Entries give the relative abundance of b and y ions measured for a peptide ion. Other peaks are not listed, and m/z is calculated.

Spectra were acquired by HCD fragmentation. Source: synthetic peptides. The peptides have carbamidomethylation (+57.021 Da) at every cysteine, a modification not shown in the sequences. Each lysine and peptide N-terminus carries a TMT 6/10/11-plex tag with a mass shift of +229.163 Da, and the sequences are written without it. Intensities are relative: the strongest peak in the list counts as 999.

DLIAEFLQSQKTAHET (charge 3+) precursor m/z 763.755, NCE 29
386.167 538 y3+; 457.204 154 y4+; 558.252 154 y5+; 565.804 154 y8++; 571.365 154 b3+; 629.833 154 y9++; 642.402 154 b4+; 686.375 77 y10++; 759.909 77 y11++; 771.445 538 b5+
866.506 461 b11++; 915.510 77 y6+; 917.030 384 b12++; 918.513 384 b6+; 952.548 999 b13++; 1031.597 231 b7+; 1130.600 154 y8+

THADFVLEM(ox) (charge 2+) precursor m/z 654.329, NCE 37
166.053 380 y1+; 295.096 80 y2+; 327.674 999 b4++; 331.218 70 b1+; 401.208 649 b5++; 408.180 40 y3+; 450.742 120 b6++; 468.277 150 b2+; 539.314 100 b3+; 654.341 709 b4+
801.409 440 b5+; 900.478 250 b6+; 1013.562 60 b7+; 1142.604 20 b8+

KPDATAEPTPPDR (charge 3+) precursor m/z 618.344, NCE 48
175.119 829 y1+; 242.629 50 y4++; 290.146 40 y2+; 294.218 120 b1++; 387.199 140 y3+; 400.258 999 b3++; 435.776 160 b4++; 484.251 380 y4+; 486.300 270 b5++; 521.818 160 b6++
586.340 190 b7++; 587.428 220 b1+; 634.866 20 b8++; 682.352 250 y6+; 799.508 60 b3+; 811.394 10 y7+; 870.545 20 b4+; 882.432 20 y8+; 971.593 30 b5+; 983.479 20 y9+
1054.516 70 y10+; 1171.672 10 b7+; 1266.596 50 y12+

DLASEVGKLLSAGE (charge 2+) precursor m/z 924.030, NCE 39
148.060 20 y1+; 205.082 50 y2+; 276.119 20 y3+; 345.197 999 b1+; 363.151 20 y4+; 458.281 370 b2+; 529.318 340 b3+; 616.350 180 b4+; 629.874 569 b8++; 686.416 380 b9++
742.958 250 b10++; 745.393 320 b5+; 786.474 170 b11++; 821.993 50 b12++; 844.461 140 b6+; 850.503 40 b13++; 901.483 80 b7+; 946.577 30 y7+; 1003.599 100 y8+; 1102.667 80 y9+
1231.710 20 y10+; 1258.741 10 b8+; 1318.742 40 y11+; 1389.779 30 y12+; 1502.863 20 y13+

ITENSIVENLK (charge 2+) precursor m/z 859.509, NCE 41
343.254 929 b1+; 376.276 889 y1+; 444.302 410 b2+; 489.360 400 y2+; 573.345 490 b3+; 603.403 440 y3+; 687.387 599 b4+; 688.385 120 y10++; 732.445 360 y4+; 774.419 999 b5+
831.514 300 y5+; 887.504 450 b6+; 944.598 60 y6+; 986.572 240 b7+; 1031.630 60 y7+; 1115.615 160 b8+; 1145.673 40 y8+; 1229.657 110 b9+; 1274.715 30 y9+; 1342.742 30 b10+
1375.763 50 y10+

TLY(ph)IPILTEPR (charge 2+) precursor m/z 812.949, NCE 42
175.119 220 y1+; 272.172 999 y2+; 331.218 240 b1+; 401.214 40 y3+; 444.302 200 b2+; 502.262 60 y4+; 615.346 110 y5+; 687.332 270 b3+; 728.430 10 y6+; 800.416 210 b4+
825.483 150 y7+; 897.468 10 b5+; 938.567 30 y8+; 1010.552 30 b6+; 1181.597 10 y9+; 1294.681 10 y10+

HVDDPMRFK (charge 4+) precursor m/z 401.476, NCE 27
184.118 110 b1++; 233.652 20 b2++; 291.166 260 b3++; 303.184 60 y5+++; 340.226 10 y3++; 348.679 280 b4++; 360.853 10 b7+++; 367.229 509 b1+; 376.276 130 y1+; 405.747 50 y4++
454.273 999 y5++; 466.298 20 b2+; 511.786 230 y6++; 523.344 40 y2+; 569.300 460 y7++; 581.324 20 b3+; 618.834 70 y8++; 696.351 30 b4+

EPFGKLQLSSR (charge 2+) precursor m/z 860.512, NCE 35
175.119 200 y1+; 262.151 50 y2+; 349.183 80 y3+; 359.213 999 b1+; 456.266 40 b2+; 462.267 60 y4+; 509.310 20 b5++; 559.348 40 y8++; 565.852 30 b6++; 590.326 60 y5+
603.334 50 b3+; 629.882 120 b7++; 632.882 10 y9++; 681.409 609 y10++; 686.424 60 b8++; 703.410 60 y6+; 729.940 50 b9++; 773.456 40 b10++; 1017.613 40 b5+; 1060.668 20 y7+
1117.689 60 y8+; 1130.697 20 b6+; 1258.756 30 b7+; 1264.757 30 y9+; 1361.810 300 y10+; 1545.904 50 b10+